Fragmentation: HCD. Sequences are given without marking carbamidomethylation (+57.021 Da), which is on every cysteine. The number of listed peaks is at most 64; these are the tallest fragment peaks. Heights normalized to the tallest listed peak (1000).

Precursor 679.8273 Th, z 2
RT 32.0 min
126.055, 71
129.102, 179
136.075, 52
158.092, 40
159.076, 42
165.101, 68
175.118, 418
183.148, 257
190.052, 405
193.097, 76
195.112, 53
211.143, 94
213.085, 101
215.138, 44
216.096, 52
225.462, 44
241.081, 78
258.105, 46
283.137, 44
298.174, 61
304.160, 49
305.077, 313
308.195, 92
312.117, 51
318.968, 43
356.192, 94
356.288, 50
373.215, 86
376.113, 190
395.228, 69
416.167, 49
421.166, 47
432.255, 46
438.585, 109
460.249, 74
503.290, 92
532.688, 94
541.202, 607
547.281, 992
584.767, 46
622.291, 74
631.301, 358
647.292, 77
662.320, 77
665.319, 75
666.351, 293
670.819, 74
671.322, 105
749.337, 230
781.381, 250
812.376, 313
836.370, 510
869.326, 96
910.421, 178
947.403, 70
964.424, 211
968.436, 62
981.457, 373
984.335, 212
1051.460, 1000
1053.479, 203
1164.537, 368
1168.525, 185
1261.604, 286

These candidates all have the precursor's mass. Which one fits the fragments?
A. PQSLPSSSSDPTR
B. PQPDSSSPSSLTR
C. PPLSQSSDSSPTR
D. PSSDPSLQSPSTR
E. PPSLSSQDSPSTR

The answer is PPLSQSSDSSPTR, option C. Matched b and y fragment ions: 7 for A, 3 for B, 15 for C, 6 for D and 11 for E.

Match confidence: 0.99
Ions assigned:
158.092,y1-NH3
175.118,y1
183.148,PL-CO internal
195.112,b2
211.143,PL internal
216.096,SQ internal
298.174,PLS internal
308.195,b3
356.192,y3-NH3
373.215,y3
395.228,b4
460.249,y4
547.281,y5
622.291,y12-H2O^2
631.301,y12^2
670.819,precursor-H2O^2
671.322,precursor-NH3^2
749.337,y7
812.376,b8
836.370,y8
947.403,y9-NH3
964.424,y9
968.436,b10-H2O
1051.460,y10
1164.537,y11
1261.604,y12